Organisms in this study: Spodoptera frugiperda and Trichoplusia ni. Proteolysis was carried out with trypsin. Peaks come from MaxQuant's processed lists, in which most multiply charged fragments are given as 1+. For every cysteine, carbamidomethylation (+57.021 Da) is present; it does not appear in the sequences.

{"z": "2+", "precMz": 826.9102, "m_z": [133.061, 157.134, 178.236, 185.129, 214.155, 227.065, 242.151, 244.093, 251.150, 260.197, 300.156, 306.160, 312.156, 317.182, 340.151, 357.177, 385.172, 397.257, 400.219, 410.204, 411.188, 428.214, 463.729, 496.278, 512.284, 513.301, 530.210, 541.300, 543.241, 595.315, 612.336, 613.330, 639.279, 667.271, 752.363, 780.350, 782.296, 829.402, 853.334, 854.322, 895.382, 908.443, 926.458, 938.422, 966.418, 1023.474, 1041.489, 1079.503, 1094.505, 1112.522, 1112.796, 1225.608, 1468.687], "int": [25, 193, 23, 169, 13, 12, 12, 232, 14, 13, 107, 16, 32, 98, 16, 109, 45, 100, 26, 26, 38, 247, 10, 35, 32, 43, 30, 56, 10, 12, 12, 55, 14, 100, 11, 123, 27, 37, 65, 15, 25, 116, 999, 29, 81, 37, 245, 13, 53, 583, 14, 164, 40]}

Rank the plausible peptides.
AIDQIADPSETDHIK - 99%

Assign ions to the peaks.
a2 at 157.13, b2 at 185.13, internal-QI-28 at 214.16, internal-QI at 242.15, internal-DQ at 244.09, internal-HI at 251.15, y2 at 260.20, b3 at 300.16, internal-IDQ at 357.18, y3 at 397.26, a4 at 400.22, b4-18 at 410.20, b4-17 at 411.19, b4 at 428.21, y8^2 at 463.73, y4 at 512.28, a5 at 513.30, internal-PSETD at 530.21, b5 at 541.30, b6-17 at 595.32, b6 at 612.34, y5 at 613.33, internal-PSETDH at 667.27, y7 at 829.40, y8-18 at 908.44, y8 at 926.46, y9 at 1041.49, y10-18 at 1094.51, y10 at 1112.52, y11 at 1225.61, y13 at 1468.69

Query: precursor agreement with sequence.
The mass error is +0.3 ppm, as the calculated m/z is 826.9099.

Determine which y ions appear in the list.
y2, y3, y4, y5, y7, y8, y9, y10, y11 and y13.

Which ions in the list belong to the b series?
b2, b3, b4, b5 and b6.